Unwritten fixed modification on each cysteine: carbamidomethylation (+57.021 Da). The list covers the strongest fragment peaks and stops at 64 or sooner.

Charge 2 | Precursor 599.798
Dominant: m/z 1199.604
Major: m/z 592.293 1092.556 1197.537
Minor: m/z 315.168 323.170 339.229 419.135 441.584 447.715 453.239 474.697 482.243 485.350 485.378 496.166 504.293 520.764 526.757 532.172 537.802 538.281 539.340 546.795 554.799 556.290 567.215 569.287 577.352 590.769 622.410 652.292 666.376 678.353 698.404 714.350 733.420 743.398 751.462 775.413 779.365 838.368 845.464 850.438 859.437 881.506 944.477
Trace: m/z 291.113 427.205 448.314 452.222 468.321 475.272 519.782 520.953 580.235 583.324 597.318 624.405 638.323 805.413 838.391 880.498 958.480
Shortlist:
1. SACEEHPKLK | strong, 90%
Intensity explained: 8%; Bonds covered: 5 of 9; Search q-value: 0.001; Stretches of unproven order: P7-K10
Assignments: 291.113: a3 | 468.321: y4-NH3 | 485.350: y4 | 520.764: y8^2 | 556.290: y9^2 | 622.410: y5 | 880.498: y7

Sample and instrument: Sample organism: Arabidopsis thaliana. Sample details: material: seedlings; time: 10 days; extract: anti-GFP immunoprecipitation. Protease for the digest: trypsin. The measurements used timsTOF Pro as the mass spectrometer and CID for fragmentation.